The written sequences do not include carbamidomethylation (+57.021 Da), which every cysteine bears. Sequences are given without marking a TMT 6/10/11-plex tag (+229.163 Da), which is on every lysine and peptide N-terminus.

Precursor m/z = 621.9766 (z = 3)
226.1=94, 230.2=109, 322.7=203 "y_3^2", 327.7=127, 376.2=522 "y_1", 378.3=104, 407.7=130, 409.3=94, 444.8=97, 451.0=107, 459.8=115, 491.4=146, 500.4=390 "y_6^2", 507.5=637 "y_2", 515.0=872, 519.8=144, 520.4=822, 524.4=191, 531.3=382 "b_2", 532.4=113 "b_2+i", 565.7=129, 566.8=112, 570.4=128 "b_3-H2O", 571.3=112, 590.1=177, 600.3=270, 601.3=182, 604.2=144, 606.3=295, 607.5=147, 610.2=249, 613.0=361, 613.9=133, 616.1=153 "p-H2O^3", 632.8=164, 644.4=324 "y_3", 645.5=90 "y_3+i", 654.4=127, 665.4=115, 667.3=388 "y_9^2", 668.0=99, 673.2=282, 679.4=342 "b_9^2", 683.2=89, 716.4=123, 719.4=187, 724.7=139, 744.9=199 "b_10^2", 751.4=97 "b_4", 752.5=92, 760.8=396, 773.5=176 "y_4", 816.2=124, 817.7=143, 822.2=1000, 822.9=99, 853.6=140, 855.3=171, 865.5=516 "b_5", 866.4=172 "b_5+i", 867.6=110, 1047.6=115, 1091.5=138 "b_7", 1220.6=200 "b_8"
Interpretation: WN[+0.9840]GYNPEEHMK
Match confidence: 98%
Modifications: deamidation on N2 | Elemental formula: C78[13C]8H124N18[15N]2O24S | Theoretical neutral mass: 1862.9027 Da | Mass error: +2.8 ppm | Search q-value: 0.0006 | From protein: Pre-mRNA-splicing factor SLU7 (SLU7, O95391) | Position in protein: 170-180 | Observed mass: 1862.908 Da | Order not fixed by the main ion series: W1-N2, G3-Y4, P6-E7

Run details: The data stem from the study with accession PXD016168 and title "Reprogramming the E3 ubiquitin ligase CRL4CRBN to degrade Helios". The sample is from Homo sapiens. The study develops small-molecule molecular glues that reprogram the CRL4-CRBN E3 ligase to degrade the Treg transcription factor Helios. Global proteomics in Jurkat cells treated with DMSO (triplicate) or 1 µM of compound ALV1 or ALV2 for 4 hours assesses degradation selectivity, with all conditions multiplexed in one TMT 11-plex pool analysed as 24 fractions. The sample: run type: fraction series; strain: Jurkat; material: cells; health: T-cell acute lymphoblastic leukemia cell line; time: 4 hours; tmt channels: vehicle (DMSO) x3, ALV1 1 µM, ALV2 1 µM; fraction: 20. Protease for the digest: trypsin. Run on Orbitrap Fusion Lumos, fragmented with CID. Low-resolution MS/MS; allow 0.5 m/z on fragment masses.